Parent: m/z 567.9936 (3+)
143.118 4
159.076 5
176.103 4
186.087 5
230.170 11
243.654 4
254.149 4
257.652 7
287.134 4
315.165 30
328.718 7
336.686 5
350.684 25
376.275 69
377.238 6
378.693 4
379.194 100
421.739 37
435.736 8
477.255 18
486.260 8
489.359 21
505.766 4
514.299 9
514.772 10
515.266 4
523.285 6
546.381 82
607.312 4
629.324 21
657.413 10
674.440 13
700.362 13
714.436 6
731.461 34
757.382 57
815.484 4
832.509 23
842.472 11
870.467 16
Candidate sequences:
1. [+229.1629]-FHDAGITGQGIK[+229.1629], probability 99%
Modifications: a TMT 6/10/11-plex tag on the N-terminus and a TMT 6/10/11-plex tag on K12 | Chemical formula: C71[13C]8H126N18[15N]2O21 | Precursor mass error: -1.5 ppm | Intensity explained: 89% | From protein: Serine-type endopeptidase-like protein (CTHT_0039850, G0S8P3) | Position in protein: 145-156 | Species: Chaetomium thermophilum | Neutral mass: 1700.959 Da | Residues whose order the peaks leave open: none
Interpreted peaks:
143.118 4 ?
159.076 5 int(TG)
176.103 4 ?
186.087 5 int(GQ)
230.170 11 tag ion
243.654 4 ?
254.149 4 ?
257.652 7 b2 2+
287.134 4 int(TGQ)
315.165 30 b3 2+
328.718 7 ?
336.686 5 ?
350.684 25 b4 2+
376.275 69 y1
377.238 6 b1
378.693 4 ?
379.194 100 b5 2+
421.739 37 ?
435.736 8 b6 2+
477.255 18 b7-H2O 2+
486.260 8 b7 2+
489.359 21 y2
505.766 4 b8-H2O 2+
514.299 9 b2
514.772 10 b8 2+
515.266 4 ?
523.285 6 ?
546.381 82 y3
607.312 4 b10 2+
629.324 21 b3
657.413 10 y4-NH3
674.440 13 y4
700.362 13 b4
714.436 6 y5-NH3
731.461 34 y5
757.382 57 b5
815.484 4 y6-NH3
832.509 23 y6
842.472 11 a6
870.467 16 b6

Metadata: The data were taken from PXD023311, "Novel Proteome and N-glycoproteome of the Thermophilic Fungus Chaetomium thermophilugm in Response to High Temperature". Derived from Thermochaetoides thermophila. Conditions of this sample: strain: CGMCC 3.17990; material: mycelium; medium: CCM medium; time: 3 days growth; temperature: 30, 50 and 55 °C mixed in one TMT set; fraction: 10. Digestion protease: trypsin. The instrument was Q Exactive Plus, and the fragmentation method was HCD.